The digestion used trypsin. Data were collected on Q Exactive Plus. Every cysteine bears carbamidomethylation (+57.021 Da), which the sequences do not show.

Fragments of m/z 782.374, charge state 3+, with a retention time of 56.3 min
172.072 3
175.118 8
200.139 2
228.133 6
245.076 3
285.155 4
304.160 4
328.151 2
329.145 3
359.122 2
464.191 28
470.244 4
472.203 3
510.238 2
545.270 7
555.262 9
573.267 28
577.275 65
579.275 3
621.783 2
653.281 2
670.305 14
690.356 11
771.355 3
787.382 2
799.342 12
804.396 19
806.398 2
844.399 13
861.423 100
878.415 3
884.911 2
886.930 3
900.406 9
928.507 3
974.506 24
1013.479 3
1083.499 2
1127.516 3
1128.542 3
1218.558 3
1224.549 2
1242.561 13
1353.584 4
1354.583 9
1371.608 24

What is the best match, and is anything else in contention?
VGDGPFPTELNDEIGNILCER
Confidence: 99%

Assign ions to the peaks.
- 175.12: y1
- 304.16: y2
- 464.19: y3
- 577.28: y4
- 690.36: y5
- 804.40: y6
- 861.42: y7
- 974.51: y8
- 1218.56: y10
- 886.93: y15++
- 329.15: b4
- 573.27: b6
- 771.36: b8
- 900.41: b9
- 1013.48: b10
- 1127.52: b11
- 1242.56: b12
- 1371.61: b13
- 787.38: y6-NH3
- 844.40: y7-NH3
- 878.42: y15-NH3++
- 555.26: b6-H2O
- 1224.55: b12-H2O
- 1353.58: b13-H2O
- 1354.58: b13-NH3
- 545.27: a6
- 172.07: GN internal
- 200.14: LN-CO internal
- 228.13: LN internal
- 245.08: DE internal
- 285.16: IGN internal
- 328.15: PTE internal
- 359.12: NDE internal
- 472.20: ELND internal
- 670.31: PTELND internal